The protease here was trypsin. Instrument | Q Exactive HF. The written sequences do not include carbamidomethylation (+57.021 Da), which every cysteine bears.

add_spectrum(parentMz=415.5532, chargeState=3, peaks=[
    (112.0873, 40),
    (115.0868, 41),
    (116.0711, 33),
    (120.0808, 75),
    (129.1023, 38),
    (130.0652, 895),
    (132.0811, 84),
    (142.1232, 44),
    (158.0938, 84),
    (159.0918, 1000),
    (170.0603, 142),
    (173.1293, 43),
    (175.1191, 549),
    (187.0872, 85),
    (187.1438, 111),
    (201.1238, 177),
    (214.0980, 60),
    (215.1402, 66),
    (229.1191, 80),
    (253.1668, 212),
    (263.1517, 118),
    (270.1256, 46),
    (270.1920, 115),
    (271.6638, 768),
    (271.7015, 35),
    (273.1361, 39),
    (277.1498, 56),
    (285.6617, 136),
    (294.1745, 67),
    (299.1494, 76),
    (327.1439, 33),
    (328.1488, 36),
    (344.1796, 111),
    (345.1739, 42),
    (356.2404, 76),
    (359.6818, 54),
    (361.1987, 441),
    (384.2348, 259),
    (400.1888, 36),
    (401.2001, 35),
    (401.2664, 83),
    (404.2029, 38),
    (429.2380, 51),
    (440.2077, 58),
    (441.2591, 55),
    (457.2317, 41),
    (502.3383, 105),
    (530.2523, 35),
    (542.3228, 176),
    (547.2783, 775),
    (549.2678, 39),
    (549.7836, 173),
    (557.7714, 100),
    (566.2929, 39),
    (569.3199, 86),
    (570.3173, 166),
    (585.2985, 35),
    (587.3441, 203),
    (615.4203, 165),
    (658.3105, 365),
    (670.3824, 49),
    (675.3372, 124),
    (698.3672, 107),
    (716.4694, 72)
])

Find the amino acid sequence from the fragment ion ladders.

Neutral precursor mass: 1243.638 Da, from m/z 415.5532 at charge 3+.

Reading the y ions from the C-terminus, with water plus a proton (19.018) as the start:
y1 175.1191: +156.1013 = R
y2 361.1987: +186.0796 = W
y3 547.2783: +186.0796 = W
y4 675.3372: +128.0589 = Q
Subtract the last y ion from the whole peptide (MH+): 569.31 = a gap, left open

Series: b; read from: N-terminus; start: a proton (1.007):
b2 270.1920: +269.1847 = a gap (could be L/I + R, in either order)
b3 384.2348: +114.0428 = N
b4 570.3173: +186.0825 = W
b5 698.3672: +128.0499 = Q
From the last b ion up to MH+ less water: 528.27 = a gap, left open

These singly charged ions give only part of the sequence: [269.1847 Da]NWQWWR.

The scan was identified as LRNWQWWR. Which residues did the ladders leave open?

Gap 269.1847 -> LR (269.185)
The whole peptide comes to 1243.636 Da, against 1243.638 measured.

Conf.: high
Labelled peaks: {"175.1191": "y1", "361.1987": "y2", "547.2783": "y3", "675.3372": "y4", "270.1920": "b2", "384.2348": "b3", "570.3173": "b4", "285.6617": "b4^2", "698.3672": "b5", "158.0938": "y1-17", "530.2523": "y3-17", "658.3105": "y4-17", "557.7714": "y7-17^2", "253.1668": "b2-17", "277.1498": "b4-17^2", "356.2404": "a3", "542.3228": "a4", "670.3824": "a5", "457.2317": "internal RNW", "112.0873": "imm. R-17", "159.0918": "imm. W"}